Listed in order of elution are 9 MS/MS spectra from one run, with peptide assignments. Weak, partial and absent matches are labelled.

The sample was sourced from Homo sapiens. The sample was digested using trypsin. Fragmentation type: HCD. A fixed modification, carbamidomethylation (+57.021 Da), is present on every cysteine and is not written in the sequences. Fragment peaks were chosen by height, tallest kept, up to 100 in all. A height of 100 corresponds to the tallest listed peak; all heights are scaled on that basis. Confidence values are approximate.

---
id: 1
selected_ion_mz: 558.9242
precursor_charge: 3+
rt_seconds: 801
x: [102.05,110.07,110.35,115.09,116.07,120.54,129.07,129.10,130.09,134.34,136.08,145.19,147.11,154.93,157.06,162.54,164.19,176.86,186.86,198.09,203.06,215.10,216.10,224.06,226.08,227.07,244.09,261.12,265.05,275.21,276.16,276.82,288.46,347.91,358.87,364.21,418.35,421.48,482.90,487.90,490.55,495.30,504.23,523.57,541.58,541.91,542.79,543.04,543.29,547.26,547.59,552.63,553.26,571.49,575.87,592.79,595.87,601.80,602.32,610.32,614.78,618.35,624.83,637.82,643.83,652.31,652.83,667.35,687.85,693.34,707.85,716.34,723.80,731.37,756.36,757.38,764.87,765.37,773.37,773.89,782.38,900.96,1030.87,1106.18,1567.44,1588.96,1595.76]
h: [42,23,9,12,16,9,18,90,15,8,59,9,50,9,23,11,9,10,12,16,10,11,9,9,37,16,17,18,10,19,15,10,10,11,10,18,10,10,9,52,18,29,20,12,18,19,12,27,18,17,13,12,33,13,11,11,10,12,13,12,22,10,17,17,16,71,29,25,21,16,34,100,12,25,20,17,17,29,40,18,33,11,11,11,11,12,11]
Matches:
* (+42.01)-SNQTRTYDGDGYKK - 99%
Assigned peaks: {"a1": 102.05, "y1-H2O": 129.10, "y1-NH3": 130.09, "Y immonium": 136.08, "y1": 147.11, "a2": 216.10, "b2-H2O": 226.08, "b2-NH3": 227.07, "b2": 244.09, "y2": 275.21, "y4": 495.30, "precursor-NH3^3+": 553.26, "y10-H2O^2+": 592.79, "y10^2+": 601.80, "y5": 610.32, "y11^2+": 652.31, "y12^2+": 716.34, "y13-NH3^2+": 764.87, "y13-NH3^2+ 13C": 765.37, "y13^2+": 773.37}

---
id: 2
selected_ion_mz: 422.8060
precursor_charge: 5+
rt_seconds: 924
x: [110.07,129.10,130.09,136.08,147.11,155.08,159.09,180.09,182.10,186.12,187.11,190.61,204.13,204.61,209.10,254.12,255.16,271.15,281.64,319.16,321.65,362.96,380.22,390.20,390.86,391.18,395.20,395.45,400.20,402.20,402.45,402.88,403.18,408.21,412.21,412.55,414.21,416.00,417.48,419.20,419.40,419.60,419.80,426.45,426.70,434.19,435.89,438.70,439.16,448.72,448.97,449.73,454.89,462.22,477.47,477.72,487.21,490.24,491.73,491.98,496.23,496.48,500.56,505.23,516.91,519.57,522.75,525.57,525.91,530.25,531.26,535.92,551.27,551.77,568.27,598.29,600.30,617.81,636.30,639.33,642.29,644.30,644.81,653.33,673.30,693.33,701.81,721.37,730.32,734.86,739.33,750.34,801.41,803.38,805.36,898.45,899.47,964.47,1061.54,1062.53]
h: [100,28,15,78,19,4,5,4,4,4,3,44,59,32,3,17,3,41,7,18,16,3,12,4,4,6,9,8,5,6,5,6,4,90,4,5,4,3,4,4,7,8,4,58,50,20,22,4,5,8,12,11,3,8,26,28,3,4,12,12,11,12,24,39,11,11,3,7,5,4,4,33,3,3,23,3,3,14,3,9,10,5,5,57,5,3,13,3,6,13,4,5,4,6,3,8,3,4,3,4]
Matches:
* NRHPGWSRGSVAYHADDGK - 99%
Assigned peaks: {"H immonium": 110.07, "y1-H2O": 129.10, "y1-NH3": 130.09, "Y immonium": 136.08, "y1": 147.11, "int. PG": 155.08, "W immonium": 159.09, "y2-H2O": 186.12, "y2-NH3": 187.11, "y2": 204.13, "b3^2+": 204.61, "int. HA": 209.10, "b2-NH3": 254.12, "b2": 271.15, "b5^2+": 281.64, "y3": 319.16, "y6^2+": 321.65, "a3": 380.22, "b3-H2O": 390.20, "b3-NH3": 391.18, "y7^2+": 403.18, "b3": 408.21, "b11^3+": 412.21, "b11^3+ 13C": 412.55, "precursor-H2O^5+": 419.20, "precursor-NH3^5+": 419.40, "precursor-NH3^5+ 13C": 419.60, "precursor-NH3^5+ 13C2": 419.80, "y4": 434.19, "b12^3+": 435.89, "y8^2+": 438.70, "int. HADD": 439.16, "y13^3+": 454.89, "y5-H2O": 487.21, "b13^3+": 490.24, "y5": 505.23, "y14^3+": 516.91, "y15^3+": 535.92, "y16^3+": 568.27, "b11^2+": 617.81, "b17^3+": 636.30, "y6": 642.29, "b12-NH3^2+": 644.81, "b12^2+": 653.33, "y13-NH3^2+": 673.30, "b13^2+": 734.86, "y15^2+": 803.38}

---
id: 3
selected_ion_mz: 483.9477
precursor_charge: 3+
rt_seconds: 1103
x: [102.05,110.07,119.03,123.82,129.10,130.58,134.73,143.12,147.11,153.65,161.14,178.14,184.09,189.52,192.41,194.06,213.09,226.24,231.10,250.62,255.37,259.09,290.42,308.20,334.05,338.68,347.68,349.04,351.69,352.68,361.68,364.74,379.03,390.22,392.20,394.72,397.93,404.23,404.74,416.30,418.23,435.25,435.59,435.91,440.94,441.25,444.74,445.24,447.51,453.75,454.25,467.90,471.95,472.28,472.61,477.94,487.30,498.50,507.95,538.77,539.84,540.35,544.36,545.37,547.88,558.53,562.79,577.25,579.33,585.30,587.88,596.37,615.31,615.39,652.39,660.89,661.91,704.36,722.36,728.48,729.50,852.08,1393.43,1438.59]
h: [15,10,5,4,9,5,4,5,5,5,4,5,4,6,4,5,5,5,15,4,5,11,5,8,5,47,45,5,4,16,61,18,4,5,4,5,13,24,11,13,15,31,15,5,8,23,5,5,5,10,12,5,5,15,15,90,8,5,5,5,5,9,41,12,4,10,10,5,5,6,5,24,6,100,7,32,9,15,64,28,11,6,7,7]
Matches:
* EEIRGHLAQLRK - 99%
Assigned peaks: {"a1": 102.05, "H immonium": 110.07, "y1-H2O": 129.10, "y1": 147.11, "a2": 231.10, "b2": 259.09, "y5^2+": 308.20, "b6-H2O^2+": 352.68, "b6^2+": 361.68, "y6^2+": 364.74, "y3": 416.30, "b7^2+": 418.23, "y11^3+": 440.94, "b8-H2O^2+": 444.74, "b8-NH3^2+": 445.24, "b8^2+": 453.75, "b8^2+ 13C": 454.25, "precursor-H2O^3+": 477.94, "y9^2+": 539.84, "y4": 544.36, "b5": 585.30, "y10-NH3^2+": 587.88, "y10^2+": 596.37, "y5": 615.39, "y11-NH3^2+": 652.39, "y11^2+": 660.89, "b6-H2O": 704.36, "b6": 722.36, "y6": 728.48}

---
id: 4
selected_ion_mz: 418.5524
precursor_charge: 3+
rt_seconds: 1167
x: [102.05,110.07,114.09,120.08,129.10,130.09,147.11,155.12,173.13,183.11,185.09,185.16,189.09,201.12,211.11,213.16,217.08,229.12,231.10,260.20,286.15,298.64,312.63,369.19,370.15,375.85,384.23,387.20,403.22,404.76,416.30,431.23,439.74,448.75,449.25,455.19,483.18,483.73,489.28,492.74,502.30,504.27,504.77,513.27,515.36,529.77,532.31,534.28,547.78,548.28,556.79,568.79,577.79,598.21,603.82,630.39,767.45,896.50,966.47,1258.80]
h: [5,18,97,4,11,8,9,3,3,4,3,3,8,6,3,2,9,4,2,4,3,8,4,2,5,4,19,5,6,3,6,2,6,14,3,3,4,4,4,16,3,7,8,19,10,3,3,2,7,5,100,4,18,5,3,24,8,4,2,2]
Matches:
* (+42.01)-VSEEHDVLRK - 99%
Assigned peaks: {"E immonium": 102.05, "H immonium": 110.07, "a1": 114.09, "y1-H2O": 129.10, "y1-NH3": 130.09, "y1": 147.11, "int. VL-CO": 185.16, "int. SE-CO": 189.09, "a2": 201.12, "b2-H2O": 211.11, "int. VL": 213.16, "int. SE": 217.08, "b2": 229.12, "b5^2+": 312.63, "b6^2+": 370.15, "y6^2+": 384.23, "y3": 416.30, "y7-H2O^2+": 439.74, "y7^2+": 448.75, "int. SEEH": 483.18, "y8-H2O^2+": 504.27, "y8-H2O^2+ 13C": 504.77, "y8^2+": 513.27, "y4": 515.36, "y9-H2O^2+": 547.78, "y9-NH3^2+": 548.28, "y9^2+": 556.79, "y5": 630.39, "y6": 767.45, "y7": 896.50}

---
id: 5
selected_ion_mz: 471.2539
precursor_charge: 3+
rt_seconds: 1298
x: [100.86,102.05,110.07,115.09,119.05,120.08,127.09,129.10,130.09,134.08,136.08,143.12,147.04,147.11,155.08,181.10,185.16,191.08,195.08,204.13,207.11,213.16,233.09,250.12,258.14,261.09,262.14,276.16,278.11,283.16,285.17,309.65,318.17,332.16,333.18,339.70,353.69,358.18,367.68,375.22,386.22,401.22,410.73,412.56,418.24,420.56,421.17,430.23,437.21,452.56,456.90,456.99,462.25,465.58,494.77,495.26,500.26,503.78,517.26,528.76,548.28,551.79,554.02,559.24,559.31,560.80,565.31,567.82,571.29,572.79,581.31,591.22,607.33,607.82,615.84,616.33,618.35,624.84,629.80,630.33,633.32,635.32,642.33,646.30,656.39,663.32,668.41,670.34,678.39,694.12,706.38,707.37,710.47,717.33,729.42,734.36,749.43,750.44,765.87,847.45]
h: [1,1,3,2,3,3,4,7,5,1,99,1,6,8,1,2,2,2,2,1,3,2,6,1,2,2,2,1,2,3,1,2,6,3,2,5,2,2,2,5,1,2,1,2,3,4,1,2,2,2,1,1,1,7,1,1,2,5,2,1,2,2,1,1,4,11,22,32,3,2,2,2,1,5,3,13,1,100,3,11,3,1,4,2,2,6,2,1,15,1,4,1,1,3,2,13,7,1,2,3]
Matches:
* YNSRAAALFRDK - 99%
Assigned peaks: {"F immonium": 120.08, "y1-H2O": 129.10, "y1-NH3": 130.09, "Y immonium": 136.08, "y1": 147.11, "a2": 250.12, "b2-NH3": 261.09, "y2": 262.14, "b2": 278.11, "y4^2+": 283.16, "b6^2+": 332.16, "y5^2+": 339.70, "int. NSR": 358.18, "b7^2+": 367.68, "y6^2+": 375.22, "int. SRAA": 386.22, "y3-NH3": 401.22, "y7^2+": 410.73, "y3": 418.24, "precursor-NH3^3+": 465.58, "y4-NH3": 548.28, "y10-NH3^2+": 559.31, "y4": 565.31, "y10^2+": 567.82, "y11-H2O^2+": 615.84, "y11-NH3^2+": 616.33, "y11^2+": 624.84, "b11^2+": 633.32, "b6-NH3": 646.30, "b6": 663.32, "y5": 678.39, "precursor^2+": 706.38, "b7-NH3": 717.33, "b7": 734.36, "y6": 749.43, "b8": 847.45}

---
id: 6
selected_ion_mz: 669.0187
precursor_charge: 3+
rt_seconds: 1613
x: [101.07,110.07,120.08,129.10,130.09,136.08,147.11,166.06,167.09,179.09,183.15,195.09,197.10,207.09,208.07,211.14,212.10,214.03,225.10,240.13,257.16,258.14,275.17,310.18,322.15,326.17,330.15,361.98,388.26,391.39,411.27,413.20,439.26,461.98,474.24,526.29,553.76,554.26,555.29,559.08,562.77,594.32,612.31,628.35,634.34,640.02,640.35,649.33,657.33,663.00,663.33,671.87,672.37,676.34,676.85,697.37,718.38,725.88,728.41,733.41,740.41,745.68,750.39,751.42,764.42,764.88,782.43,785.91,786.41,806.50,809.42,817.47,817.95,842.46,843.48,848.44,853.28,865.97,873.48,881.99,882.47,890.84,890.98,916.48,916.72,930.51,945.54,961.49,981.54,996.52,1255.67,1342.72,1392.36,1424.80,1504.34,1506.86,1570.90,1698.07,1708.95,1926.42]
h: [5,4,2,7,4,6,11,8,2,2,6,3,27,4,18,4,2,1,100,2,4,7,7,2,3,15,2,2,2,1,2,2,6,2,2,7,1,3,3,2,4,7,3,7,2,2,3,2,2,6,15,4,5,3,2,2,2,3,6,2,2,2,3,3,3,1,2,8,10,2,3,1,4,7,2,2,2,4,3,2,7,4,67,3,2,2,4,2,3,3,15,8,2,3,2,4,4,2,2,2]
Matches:
* SHPLDLSPNVQSRDAIQK - 99%
Assigned peaks: {"Q immonium": 101.07, "H immonium": 110.07, "y1-H2O": 129.10, "y1-NH3": 130.09, "y1": 147.11, "int. PL-CO": 183.15, "a2": 197.10, "b2-H2O": 207.09, "int. PL": 211.14, "int. PN": 212.10, "b2": 225.10, "y2-H2O": 257.16, "y2-NH3": 258.14, "y2": 275.17, "b3": 322.15, "int. PLD": 326.17, "y3": 388.26, "int. DLSP": 413.20, "int. PLDLS": 526.29, "y16^3+": 594.32, "y11^2+": 628.35, "precursor-H2O^3+": 663.00, "y13^2+": 728.41, "b14-H2O^2+": 764.88, "y14^2+": 785.91, "y14^2+ 13C": 786.41, "y7": 817.47, "y15^2+": 842.46, "y16-NH3^2+": 882.47, "y16^2+": 890.98, "b9": 961.49, "y11": 1255.67, "y12": 1342.72}

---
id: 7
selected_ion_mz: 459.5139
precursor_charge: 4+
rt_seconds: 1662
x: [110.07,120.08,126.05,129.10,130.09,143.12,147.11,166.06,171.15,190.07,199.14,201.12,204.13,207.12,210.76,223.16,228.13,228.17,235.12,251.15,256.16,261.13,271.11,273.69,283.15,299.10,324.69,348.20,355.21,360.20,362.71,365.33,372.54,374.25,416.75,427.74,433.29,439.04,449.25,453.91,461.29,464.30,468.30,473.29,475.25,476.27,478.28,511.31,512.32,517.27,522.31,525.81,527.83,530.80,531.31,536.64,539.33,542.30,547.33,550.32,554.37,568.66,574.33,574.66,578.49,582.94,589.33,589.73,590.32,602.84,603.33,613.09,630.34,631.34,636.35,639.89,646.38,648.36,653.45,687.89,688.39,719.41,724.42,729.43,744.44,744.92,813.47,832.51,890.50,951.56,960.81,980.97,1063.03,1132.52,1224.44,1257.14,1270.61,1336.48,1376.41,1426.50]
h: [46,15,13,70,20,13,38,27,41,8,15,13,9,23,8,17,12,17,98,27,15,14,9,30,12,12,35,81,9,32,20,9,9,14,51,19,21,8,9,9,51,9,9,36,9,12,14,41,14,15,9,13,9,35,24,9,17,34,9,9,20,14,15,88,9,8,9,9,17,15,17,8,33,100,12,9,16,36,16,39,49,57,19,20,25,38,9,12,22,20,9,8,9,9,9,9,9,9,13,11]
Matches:
* LPHIIGGSDLIAHHARK - 99%
Assigned peaks: {"H immonium": 110.07, "y1-H2O": 129.10, "y1-NH3": 130.09, "y1": 147.11, "int. PH-CO": 207.12, "int. HI-CO": 223.16, "int. IGG": 228.13, "int. PH": 235.12, "int. HI": 251.15, "y4^2+": 256.16, "y5^2+": 324.69, "b3": 348.20, "y6^2+": 360.20, "y3": 374.25, "y7^2+": 416.75, "a4": 433.29, "b4": 461.29, "y8^2+": 473.29, "y4": 511.31, "y9^2+": 530.80, "y15^3+": 542.30, "y10^2+": 574.33, "y16^3+": 574.66, "y11^2+": 602.84, "y11^2+ 13C": 603.33, "y12^2+": 631.34, "y5": 648.36, "y13^2+": 687.89, "y13^2+ 13C": 688.39, "y6": 719.41, "y14^2+": 744.44}

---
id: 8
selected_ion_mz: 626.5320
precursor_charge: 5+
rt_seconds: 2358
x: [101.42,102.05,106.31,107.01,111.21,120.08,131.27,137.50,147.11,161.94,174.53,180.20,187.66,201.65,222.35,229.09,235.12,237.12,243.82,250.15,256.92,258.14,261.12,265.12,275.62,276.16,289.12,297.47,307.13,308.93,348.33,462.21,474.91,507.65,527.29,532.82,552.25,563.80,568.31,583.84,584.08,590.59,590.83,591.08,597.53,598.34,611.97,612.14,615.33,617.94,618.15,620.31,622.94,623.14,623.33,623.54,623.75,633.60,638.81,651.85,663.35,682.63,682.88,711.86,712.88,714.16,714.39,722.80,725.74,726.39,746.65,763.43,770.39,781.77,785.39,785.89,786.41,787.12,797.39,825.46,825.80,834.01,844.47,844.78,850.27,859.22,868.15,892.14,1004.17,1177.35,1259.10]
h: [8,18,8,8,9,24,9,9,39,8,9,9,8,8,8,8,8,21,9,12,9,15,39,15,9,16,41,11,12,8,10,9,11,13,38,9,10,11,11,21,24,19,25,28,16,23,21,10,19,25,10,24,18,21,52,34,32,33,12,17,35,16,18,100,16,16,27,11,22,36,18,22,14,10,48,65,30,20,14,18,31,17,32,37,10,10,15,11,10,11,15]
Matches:
* ERGLAAGDAIAEIRRLRPGSIETYEQEK - 60%
Assigned peaks: {"a1": 102.05, "y1": 147.11, "y2-H2O": 258.14, "y2": 276.16, "b5": 527.29, "b6": 598.34, "precursor-H2O^5+": 622.94, "precursor-NH3^5+": 623.14, "y19^3+": 763.43, "b8": 770.39, "y6": 797.39, "y22^3+": 844.47, "y23^3+": 868.15}

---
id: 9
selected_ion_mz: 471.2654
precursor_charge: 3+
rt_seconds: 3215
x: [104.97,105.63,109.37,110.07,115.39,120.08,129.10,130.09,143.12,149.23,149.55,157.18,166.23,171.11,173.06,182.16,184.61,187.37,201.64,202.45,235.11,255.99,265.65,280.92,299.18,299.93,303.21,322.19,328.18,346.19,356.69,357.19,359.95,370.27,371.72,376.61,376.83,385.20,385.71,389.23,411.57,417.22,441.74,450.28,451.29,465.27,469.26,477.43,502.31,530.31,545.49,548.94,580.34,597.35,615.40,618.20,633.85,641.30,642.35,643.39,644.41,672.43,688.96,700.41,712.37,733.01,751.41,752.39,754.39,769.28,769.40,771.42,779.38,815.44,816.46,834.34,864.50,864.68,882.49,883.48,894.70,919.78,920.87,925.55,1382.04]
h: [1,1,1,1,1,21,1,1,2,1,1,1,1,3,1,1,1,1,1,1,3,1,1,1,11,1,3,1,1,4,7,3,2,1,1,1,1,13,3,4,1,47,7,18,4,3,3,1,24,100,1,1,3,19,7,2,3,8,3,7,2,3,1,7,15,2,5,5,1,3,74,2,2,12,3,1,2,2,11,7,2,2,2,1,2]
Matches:
* (+42.01)-RFALLGDFFRK - 99%
Assigned peaks: {"F immonium": 120.08, "y1-H2O": 129.10, "y1-NH3": 130.09, "int. LG-CO": 143.12, "int. LG": 171.11, "int. GD": 173.06, "b4^2+": 265.65, "y4^2+": 299.18, "y2": 303.21, "b2": 346.19, "y5^2+": 356.69, "y6^2+": 385.20, "a3": 389.23, "b3": 417.22, "y7^2+": 441.74, "y3": 450.28, "precursor-H2O^3+": 465.27, "a4": 502.31, "b4": 530.31, "y4": 597.35, "a5": 615.40, "b5": 643.39, "b6": 700.41, "y5": 712.37, "y6": 769.40, "b7": 815.44, "y7": 882.49}